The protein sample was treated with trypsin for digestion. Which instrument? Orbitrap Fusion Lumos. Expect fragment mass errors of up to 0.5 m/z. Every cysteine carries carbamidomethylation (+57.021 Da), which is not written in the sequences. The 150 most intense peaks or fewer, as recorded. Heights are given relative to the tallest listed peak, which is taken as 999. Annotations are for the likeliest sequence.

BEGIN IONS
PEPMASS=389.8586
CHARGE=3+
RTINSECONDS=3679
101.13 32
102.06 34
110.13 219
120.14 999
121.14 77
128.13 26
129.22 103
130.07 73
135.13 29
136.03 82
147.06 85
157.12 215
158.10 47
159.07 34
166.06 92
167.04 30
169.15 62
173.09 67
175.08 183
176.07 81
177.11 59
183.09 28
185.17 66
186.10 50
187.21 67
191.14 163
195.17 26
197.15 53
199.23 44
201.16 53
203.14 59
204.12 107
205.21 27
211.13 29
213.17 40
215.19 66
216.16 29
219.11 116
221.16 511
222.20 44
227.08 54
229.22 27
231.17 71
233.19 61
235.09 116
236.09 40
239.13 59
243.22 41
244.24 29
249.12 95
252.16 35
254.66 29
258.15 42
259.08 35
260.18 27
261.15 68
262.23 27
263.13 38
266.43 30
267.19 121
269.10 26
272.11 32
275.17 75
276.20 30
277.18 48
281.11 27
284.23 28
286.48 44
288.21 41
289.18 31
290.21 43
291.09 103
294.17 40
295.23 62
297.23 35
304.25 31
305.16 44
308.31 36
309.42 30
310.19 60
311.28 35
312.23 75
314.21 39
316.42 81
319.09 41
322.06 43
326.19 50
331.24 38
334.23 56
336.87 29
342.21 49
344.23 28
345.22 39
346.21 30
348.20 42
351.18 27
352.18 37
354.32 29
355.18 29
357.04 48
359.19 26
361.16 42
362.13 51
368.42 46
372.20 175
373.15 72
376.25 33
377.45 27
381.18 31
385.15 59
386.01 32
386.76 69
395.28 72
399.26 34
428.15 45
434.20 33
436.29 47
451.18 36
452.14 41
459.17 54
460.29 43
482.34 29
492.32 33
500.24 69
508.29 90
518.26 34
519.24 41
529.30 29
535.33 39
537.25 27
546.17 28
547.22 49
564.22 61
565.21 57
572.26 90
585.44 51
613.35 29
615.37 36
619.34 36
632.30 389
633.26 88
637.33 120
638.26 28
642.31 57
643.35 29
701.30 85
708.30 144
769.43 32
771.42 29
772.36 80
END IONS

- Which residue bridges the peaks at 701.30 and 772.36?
  Here the gap is 71.06, a match for alanine (A) with its residue mass of 71.04.

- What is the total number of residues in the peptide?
  It has 9 residues.

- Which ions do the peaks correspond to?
  175.08 = y1 +R, 459.17 = y3 +M[Oxidation]H, 572.26 = y4 +L, 701.30 = y5 +E, 772.36 = y6 +A, 249.12 = b2 +TF, 221.16 = a2, 110.13 = imm(H), 120.14 = imm(F)

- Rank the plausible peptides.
  TFFAELM[Oxidation]HR
Conf.: 99%

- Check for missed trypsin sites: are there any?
  Count: 0.

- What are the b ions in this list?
  b2.

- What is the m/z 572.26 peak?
  That peak, m/z 572.26, is y4: the last 4 residues (LMHR), charge 1+.

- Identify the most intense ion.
  The peak at m/z 120.14 is the ion imm(F), which here means the immonium ion of phenylalanine.